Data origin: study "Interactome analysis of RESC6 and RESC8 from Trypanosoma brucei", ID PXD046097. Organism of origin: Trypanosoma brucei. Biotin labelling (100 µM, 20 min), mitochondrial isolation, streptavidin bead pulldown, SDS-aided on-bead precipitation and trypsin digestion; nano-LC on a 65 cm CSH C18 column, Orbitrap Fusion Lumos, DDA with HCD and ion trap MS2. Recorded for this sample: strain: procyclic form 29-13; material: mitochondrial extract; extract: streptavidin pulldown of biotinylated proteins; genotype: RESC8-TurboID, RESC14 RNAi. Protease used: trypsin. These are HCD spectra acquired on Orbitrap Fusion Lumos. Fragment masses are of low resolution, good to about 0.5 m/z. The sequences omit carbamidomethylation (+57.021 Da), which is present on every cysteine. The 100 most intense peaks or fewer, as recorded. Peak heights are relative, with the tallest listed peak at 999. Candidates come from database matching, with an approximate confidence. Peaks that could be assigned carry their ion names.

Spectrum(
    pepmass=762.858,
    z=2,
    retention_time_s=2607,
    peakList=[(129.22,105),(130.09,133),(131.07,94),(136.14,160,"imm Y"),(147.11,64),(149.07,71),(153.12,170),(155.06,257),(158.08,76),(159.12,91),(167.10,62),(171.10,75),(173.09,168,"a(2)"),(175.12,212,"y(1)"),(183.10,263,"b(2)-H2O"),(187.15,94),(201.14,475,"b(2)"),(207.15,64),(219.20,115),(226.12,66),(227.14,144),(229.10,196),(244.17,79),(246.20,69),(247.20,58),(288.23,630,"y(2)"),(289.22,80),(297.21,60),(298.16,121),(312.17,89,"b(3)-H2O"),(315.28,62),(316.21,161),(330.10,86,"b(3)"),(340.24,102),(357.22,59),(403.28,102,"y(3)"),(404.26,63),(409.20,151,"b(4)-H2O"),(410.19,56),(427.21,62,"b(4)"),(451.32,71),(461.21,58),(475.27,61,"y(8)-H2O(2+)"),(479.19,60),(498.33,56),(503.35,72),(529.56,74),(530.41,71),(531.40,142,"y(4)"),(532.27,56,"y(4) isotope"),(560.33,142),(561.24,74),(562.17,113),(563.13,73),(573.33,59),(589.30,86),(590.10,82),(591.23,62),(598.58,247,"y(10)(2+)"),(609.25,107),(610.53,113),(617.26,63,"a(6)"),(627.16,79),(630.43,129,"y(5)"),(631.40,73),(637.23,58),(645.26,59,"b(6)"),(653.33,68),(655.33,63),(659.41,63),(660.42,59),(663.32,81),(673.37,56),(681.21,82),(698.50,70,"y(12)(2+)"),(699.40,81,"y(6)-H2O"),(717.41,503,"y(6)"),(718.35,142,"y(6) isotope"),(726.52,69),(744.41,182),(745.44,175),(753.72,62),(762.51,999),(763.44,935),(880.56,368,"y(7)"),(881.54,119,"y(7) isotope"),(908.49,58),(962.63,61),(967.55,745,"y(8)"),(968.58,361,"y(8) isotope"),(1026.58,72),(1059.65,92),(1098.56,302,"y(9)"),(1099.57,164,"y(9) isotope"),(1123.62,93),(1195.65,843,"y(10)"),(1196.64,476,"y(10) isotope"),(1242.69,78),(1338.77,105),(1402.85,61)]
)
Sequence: EAEPMSYSVQDIR (0.99)
PTMs: none
Monoisotopic mass: 1523.6926 Da
Intensity explained: 48%
Bond coverage: 12 of 12
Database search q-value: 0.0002